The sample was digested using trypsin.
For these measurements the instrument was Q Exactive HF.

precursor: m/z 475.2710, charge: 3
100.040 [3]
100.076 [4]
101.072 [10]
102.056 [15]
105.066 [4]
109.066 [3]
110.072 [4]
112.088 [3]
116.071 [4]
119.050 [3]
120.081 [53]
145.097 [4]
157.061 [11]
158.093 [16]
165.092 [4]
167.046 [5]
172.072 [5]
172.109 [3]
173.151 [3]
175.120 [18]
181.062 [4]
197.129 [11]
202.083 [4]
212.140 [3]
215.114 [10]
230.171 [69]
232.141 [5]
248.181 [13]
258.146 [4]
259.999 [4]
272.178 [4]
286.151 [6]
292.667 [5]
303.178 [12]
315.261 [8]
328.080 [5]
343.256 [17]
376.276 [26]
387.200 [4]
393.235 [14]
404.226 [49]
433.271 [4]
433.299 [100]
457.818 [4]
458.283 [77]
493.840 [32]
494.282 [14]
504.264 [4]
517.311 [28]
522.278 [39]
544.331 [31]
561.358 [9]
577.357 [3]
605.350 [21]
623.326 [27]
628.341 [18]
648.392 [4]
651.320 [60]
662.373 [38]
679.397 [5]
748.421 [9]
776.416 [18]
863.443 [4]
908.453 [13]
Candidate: (+229.16)-LDFGNSQGK(+229.16)
Probability: 0.99
Elemental formula: C57[13C]8H104N14[15N]2O19
Theoretical neutral mass: 1422.7873 Da
Error: +2.7 ppm
Intensity explained: 50%
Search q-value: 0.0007
Observed mass: 1422.791 Da
Residues whose order the peaks leave open: none
Matched peaks:
  376.276 y1 +K(+229.16)
  433.299 y2 +G
  561.358 y3 +Q
  648.392 y4 +S
  343.256 b1 +(+229.16)-L
  458.283 b2 +D
  605.350 b3 +F
  662.373 b4 +G
  776.416 b5 +N
  863.443 b6 +S
  544.331 y3-NH3
  315.261 a1
  577.357 a3
  748.421 a5
  172.072 GN internal
  202.083 NS internal
  101.072 Q immonium
  120.081 F immonium
  230.171 whole tag